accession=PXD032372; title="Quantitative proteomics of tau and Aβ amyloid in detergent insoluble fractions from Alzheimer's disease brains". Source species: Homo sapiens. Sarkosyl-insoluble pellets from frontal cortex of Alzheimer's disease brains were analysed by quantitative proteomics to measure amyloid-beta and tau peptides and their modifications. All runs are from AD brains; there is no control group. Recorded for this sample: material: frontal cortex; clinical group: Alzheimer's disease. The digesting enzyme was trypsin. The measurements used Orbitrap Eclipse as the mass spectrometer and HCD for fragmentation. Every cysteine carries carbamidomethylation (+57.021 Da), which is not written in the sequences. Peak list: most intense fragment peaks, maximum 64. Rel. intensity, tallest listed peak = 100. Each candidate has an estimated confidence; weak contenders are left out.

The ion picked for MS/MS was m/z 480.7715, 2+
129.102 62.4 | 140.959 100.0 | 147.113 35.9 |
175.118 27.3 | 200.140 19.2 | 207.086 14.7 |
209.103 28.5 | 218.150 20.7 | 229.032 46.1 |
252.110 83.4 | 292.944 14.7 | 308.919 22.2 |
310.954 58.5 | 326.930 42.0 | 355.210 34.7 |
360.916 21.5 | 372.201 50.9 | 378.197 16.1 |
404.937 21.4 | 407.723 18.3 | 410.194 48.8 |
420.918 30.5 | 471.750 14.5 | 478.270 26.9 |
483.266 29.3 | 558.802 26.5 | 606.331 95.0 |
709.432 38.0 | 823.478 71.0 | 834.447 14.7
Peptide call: HNLIQHAK (confidence 99%)
Chemical formula: C42H69N15O11
Theoretical neutral mass: 959.5301 Da
Backbone bonds with an ion: 6 of 7
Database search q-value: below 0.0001
Species: Homo sapiens
Precursor neutral mass: 959.528 Da
Order not shown by the fragments: none
Fragment annotation: 129.102 y1-H2O, 147.113 y1, 200.140 y2-H2O, 209.103 int. HA, 218.150 y2, 252.110 b2, 355.210 y3, 372.201 b6²⁺, 407.723 b7²⁺, 478.270 b4, 483.266 y4, 606.331 b5, 709.432 y6, 823.478 y7